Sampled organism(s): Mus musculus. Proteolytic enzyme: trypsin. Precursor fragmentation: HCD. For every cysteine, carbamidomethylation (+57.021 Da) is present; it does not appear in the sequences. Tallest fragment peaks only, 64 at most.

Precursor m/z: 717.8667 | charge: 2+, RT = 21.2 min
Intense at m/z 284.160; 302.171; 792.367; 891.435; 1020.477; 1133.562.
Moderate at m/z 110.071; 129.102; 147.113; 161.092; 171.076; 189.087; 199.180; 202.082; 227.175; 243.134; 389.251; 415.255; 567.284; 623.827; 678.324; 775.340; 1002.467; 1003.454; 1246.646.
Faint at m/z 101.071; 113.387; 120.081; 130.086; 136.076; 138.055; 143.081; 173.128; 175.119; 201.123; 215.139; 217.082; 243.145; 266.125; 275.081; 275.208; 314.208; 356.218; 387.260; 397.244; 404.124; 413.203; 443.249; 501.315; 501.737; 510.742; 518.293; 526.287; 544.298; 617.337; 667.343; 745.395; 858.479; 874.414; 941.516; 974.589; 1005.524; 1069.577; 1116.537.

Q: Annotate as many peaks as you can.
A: 147.113 [y1+]; 275.208 [y2+]; 389.251 [y3+]; 518.293 [y4+]; 678.324 [y5+]; 792.367 [y6+]; 891.435 [y7+]; 1020.477 [y8+]; 510.742 [y8++]; 1133.562 [y9+]; 567.284 [y9++]; 1246.646 [y10+]; 623.827 [y10++]; 667.343 [y11++]; 189.087 [b2+]; 302.171 [b3+]; 415.255 [b4+]; 544.298 [b5+]; 129.102 [y1-H2O+]; 130.086 [y1-NH3+]; 775.340 [y6-NH3+]; 874.414 [y7-NH3+]; 1002.467 [y8-H2O+]; 1003.454 [y8-NH3+]; 501.737 [y8-H2O++]; 1116.537 [y9-NH3+]; 171.076 [b2-H2O+]; 284.160 [b3-H2O+]; 397.244 [b4-H2O+]; 526.287 [b5-H2O+]; 161.092 [a2+]; 387.260 [a4+]; 173.128 [int(SL-CO)]; 199.180 [int(LL-CO)]; 201.123 [int(SL)]; 215.139 [int(LE-CO)]; 227.175 [int(LL)]; 243.134 [int(LE)]; 243.145 [int(NK)]; 275.081 [int(NC)]; 314.208 [int(SLL)]; 356.218 [int(LLE)]; 404.124 [int(NCE)]; 443.249 [int(SLLE)]

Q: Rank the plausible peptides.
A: TSLLEVNCENKK
ID confidence: 99%

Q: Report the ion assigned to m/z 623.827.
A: The signal at m/z 623.827 corresponds to y10++, namely the last 10 residues (LLEVNCENKK), charge 2+.

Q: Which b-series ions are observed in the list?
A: b2, b3, b4 and b5.

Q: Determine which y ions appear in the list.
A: y1, y2, y3, y4, y5, y6, y7, y8, y9, y10 and y11.

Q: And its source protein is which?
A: Platelet glycoprotein Ib alpha chain (Gp1ba, O35930), residues 26 to 37.